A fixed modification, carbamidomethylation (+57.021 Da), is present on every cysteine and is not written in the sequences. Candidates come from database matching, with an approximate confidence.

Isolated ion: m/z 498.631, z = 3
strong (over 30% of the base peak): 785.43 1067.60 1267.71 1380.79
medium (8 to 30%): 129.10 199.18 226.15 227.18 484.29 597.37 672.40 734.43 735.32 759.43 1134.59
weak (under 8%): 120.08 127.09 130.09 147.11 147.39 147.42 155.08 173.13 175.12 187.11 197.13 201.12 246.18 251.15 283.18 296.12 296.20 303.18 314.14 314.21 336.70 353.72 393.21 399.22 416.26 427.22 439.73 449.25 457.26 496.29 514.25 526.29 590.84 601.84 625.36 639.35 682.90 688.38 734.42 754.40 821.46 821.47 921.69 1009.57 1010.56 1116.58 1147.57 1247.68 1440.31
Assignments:
ion	m/z
y1	175.12
y3	303.18
y4	416.26
y7	688.38
y8	785.43
y8 2+	393.21
y9 2+	457.26
y11	1067.60
y12 2+	590.84
y13	1267.71
y14	1380.79
b2	227.18
b3	314.21
y13-H2O 2+	625.36
b3-H2O	296.20
a2	199.18
int GP-CO	127.09
int GP	155.08
int LS-CO	173.13
int LS	201.12
int PK	226.15
int GPK	283.18
Candidate: ILSIGPKPSGQLAGR, confident, 99%
Matched intensity: 58%; Bond coverage: 10 of 14; Order not shown by the fragments: G5-P6, S9-Q11, A13-G14

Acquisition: Species in the dataset: Spodoptera frugiperda and Trichoplusia ni. Recorded for this sample: strain: High Five; material: cells; extract: tryptic peptides, high pH reversed-phase prefractionated; method: MaxQuant Andromeda peak list, HCD FTMS. The proteins had been digested by trypsin. Fragments with a clear isotope pattern were recalculated as singly charged ions.